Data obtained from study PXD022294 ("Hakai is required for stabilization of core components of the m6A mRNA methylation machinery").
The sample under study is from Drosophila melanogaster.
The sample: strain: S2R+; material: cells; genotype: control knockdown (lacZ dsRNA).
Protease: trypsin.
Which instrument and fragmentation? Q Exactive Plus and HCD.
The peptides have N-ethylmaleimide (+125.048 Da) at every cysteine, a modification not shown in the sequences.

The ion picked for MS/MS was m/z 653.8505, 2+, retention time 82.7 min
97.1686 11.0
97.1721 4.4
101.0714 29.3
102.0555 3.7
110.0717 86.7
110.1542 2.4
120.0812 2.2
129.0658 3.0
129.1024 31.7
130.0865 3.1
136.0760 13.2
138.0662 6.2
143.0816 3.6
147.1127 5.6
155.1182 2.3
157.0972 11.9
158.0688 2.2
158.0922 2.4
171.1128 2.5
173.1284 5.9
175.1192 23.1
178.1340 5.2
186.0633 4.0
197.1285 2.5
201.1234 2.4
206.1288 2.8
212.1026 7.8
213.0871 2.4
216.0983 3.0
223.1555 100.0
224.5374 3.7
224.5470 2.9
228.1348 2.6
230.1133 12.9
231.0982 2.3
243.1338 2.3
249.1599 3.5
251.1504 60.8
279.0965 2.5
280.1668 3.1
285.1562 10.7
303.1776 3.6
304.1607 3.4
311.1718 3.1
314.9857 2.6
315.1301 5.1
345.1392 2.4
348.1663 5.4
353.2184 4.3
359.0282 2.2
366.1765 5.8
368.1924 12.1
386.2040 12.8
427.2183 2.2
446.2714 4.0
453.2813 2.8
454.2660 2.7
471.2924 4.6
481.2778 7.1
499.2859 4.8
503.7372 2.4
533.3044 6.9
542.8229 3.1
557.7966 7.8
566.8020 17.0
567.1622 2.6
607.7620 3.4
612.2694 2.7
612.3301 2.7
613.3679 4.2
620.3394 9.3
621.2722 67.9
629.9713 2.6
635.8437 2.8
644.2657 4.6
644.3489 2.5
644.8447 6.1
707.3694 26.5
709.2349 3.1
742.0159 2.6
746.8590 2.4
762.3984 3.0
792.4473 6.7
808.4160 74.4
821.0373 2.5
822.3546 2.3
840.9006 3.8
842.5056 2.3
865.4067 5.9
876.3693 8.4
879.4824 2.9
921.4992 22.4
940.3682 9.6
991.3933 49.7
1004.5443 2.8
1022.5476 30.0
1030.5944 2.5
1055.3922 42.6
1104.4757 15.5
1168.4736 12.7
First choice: GVQTLTSSSSLAR
Certainty: 0.99
Mods: none | Share of listed intensity explained: 33% | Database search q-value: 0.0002 | Observed mass: 1305.686 Da
Assignments:
101.0714 → imm. Q
129.1024 → a2
157.0972 → b2
158.0922 → y1-NH3
175.1192 → y1
285.1562 → b3
368.1924 → b4-H2O
386.2040 → b4
446.2714 → y4
471.2924 → a5
481.2778 → b5-H2O
499.2859 → b5
533.3044 → y5
566.8020 → y11-H2O²⁺
620.3394 → y6
644.8447 → p-H2O²⁺
707.3694 → y7
808.4160 → y8
921.4992 → y9
1004.5443 → y10-H2O
1022.5476 → y10
Likely co-fragmented peptide: HIDCGM(+15.99)GFER, 2+, precursor 653.27. Ions: b2 251.1504, y2 304.1607, b3 366.1765, y7 940.3682, y8 1055.3922, y9 1168.4736